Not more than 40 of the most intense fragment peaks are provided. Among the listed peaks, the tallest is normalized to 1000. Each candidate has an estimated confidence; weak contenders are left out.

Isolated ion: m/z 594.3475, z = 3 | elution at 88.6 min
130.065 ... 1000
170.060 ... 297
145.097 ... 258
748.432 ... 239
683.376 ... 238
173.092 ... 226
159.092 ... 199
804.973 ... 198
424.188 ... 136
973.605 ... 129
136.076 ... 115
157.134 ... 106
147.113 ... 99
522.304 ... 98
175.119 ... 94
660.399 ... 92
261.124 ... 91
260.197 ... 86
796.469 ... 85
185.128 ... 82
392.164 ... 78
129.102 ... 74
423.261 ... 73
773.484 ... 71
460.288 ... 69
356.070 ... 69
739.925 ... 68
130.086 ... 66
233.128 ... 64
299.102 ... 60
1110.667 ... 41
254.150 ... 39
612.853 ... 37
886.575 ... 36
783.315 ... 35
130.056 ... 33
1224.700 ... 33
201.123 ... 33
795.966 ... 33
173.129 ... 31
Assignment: TALGTINHSLLSLTALR
Confidence: high
Runners-up: none
PTMs: none | Elemental formula: C78H137N23O24 | Precursor mass error: -0.0 ppm | Share of listed intensity explained: 35% | Bonds covered: 10 of 16 | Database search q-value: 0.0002 | Protein match: ATP-dependent dethiobiotin synthetase BioD (bioD, A1B658) | Residues whose order the peaks leave open: T1-A2, G4-I6, S12-L13, T14-L16
Peak annotations:
145.097	a2
748.432	y14++
173.092	b2
804.973	y15++
973.605	y9
175.119	y1
660.399	y6
796.469	y15-NH3++
773.484	y7
460.288	y4
739.925	y14-NH3++
1110.667	y10
612.853	y11++
886.575	y8
1224.700	y11
795.966	y15-H2O++

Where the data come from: Source organism: Paracoccus denitrificans SD1. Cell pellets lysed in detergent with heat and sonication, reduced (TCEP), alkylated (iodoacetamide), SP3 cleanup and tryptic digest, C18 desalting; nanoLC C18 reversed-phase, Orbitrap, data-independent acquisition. Sample details: material: cells. Protease for the digest: trypsin. Spectra were recorded on Orbitrap Exploris 480 using HCD fragmentation.